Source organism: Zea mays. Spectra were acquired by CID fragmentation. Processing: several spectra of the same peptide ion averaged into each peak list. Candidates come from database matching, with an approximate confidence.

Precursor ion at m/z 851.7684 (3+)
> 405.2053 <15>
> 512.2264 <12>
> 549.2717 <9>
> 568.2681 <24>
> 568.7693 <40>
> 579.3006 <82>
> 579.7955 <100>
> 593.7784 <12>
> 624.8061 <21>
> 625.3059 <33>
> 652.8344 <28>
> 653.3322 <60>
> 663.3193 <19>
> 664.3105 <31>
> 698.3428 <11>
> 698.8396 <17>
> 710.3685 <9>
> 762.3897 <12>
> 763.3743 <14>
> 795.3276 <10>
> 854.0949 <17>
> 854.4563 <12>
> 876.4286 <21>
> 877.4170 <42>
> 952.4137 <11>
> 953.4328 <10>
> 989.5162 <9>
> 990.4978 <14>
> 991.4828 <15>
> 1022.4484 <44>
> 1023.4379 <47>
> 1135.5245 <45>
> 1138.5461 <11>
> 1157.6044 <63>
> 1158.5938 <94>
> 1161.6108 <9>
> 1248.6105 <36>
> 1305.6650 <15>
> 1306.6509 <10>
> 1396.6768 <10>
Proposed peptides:
#1 LYQMQETGALLFPAIN[+0.9840]VNDSVTK (confidence 90%)
#2 LYQMQETGALLFPAINVN[+0.9840]DSVTK (confidence 5%)
Mods: deamidation on N16
Molecular formula: C114H181N27O37S
Calculated mass: 2552.2832 Da
Peak identities, taking the likeliest candidate: b3 405.2053, y5 549.2717, y11^2 579.7955, y12^2 653.3322, y6 663.3193, b5 664.3105, y7 762.3897, y8 877.4170, y9 990.4978, b9 1022.4484, b9 isotope 1023.4379, b10 1135.5245, y11 1158.5938, b11 1248.6105, y12 1305.6650, y12 isotope 1306.6509